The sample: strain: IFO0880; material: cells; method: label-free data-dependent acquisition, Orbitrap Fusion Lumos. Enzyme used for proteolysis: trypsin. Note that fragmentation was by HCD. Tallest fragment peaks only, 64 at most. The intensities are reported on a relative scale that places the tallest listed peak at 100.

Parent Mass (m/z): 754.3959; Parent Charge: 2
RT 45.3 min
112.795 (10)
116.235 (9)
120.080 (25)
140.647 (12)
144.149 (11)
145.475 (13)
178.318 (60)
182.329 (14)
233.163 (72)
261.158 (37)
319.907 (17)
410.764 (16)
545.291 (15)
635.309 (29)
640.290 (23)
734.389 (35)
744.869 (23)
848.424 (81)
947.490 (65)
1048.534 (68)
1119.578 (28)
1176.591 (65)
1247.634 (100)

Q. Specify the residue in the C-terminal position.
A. That is arginine (R).

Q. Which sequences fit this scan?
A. FIAGATVNVNSTASR
Confidence: confident

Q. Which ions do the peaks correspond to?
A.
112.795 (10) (?)
116.235 (9) (?)
120.080 (25) (immonium F)
140.647 (12) (?)
144.149 (11) (?)
145.475 (13) (?)
178.318 (60) (?)
182.329 (14) (?)
233.163 (72) (a2)
261.158 (37) (b2)
319.907 (17) (?)
410.764 (16) (?)
545.291 (15) (?)
635.309 (29) (y6)
640.290 (23) (?)
734.389 (35) (y7)
744.869 (23) (?)
848.424 (81) (y8)
947.490 (65) (y9)
1048.534 (68) (y10)
1119.578 (28) (y11)
1176.591 (65) (y12)
1247.634 (100) (y13)

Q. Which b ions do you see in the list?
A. b2.

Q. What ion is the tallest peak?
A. The ion y13 accounts for m/z 1247.634: the last 13 residues (AGATVNVNSTASR), charge 1+.

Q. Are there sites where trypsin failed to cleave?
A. Count: 0.